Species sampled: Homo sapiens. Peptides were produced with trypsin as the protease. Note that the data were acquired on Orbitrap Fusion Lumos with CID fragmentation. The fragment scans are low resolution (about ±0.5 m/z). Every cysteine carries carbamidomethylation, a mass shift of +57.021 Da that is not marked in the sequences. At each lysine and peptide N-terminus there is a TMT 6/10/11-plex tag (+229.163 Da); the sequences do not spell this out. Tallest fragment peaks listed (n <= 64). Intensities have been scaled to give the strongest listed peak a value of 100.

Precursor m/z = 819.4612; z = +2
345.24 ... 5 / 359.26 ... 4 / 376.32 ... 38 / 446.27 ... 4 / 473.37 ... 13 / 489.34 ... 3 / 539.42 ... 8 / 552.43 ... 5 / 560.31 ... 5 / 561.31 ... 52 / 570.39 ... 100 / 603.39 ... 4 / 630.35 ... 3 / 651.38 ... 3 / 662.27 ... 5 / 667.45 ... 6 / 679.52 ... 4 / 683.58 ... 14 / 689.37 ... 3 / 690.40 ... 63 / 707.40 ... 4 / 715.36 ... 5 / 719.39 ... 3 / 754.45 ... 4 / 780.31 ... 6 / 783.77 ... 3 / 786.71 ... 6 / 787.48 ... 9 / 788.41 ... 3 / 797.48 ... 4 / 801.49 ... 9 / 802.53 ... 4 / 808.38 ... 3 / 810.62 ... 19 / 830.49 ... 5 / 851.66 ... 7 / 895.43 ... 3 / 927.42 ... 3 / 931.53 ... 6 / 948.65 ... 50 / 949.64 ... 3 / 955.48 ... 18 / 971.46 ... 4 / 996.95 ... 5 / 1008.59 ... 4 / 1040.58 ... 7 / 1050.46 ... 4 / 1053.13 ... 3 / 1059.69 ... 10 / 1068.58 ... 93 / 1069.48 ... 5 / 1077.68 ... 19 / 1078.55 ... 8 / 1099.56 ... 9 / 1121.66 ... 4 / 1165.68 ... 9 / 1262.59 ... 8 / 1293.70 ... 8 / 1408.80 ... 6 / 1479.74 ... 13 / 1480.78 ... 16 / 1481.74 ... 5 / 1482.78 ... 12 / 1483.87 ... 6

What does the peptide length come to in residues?
Its length is 11 residues.

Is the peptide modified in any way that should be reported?
None to report.

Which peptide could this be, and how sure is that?
1. SEDEPPALPPK - very strong, 99%

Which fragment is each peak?
359.26 [y1-NH3], 376.32 [y1], 446.27 [b2], 473.37 [y2], 539.42 [y8++], 552.43 [y3-H2O], 561.31 [b3], 570.39 [y3], 662.27 [a4], 683.58 [y4], 690.40 [b4], 754.45 [y5], 787.48 [b5], 788.41 [b5 isotope], 810.62 [precursor-H2O++], 851.66 [y6], 931.53 [y7-NH3], 948.65 [y7], 949.64 [y7 isotope], 955.48 [b7], 1040.58 [a8], 1059.69 [y8-H2O], 1068.58 [b8], 1069.48 [b8 isotope], 1077.68 [y8], 1078.55 [y8 isotope], 1165.68 [b9], 1262.59 [b10]

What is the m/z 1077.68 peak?
Assignment for m/z 1077.68: y8, i.e. the last 8 residues (EPPALPPK), charge 1+.

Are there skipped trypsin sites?
No missed cleavages.

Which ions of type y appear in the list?
y1, y2, y3, y4, y5, y6, y7 and y8.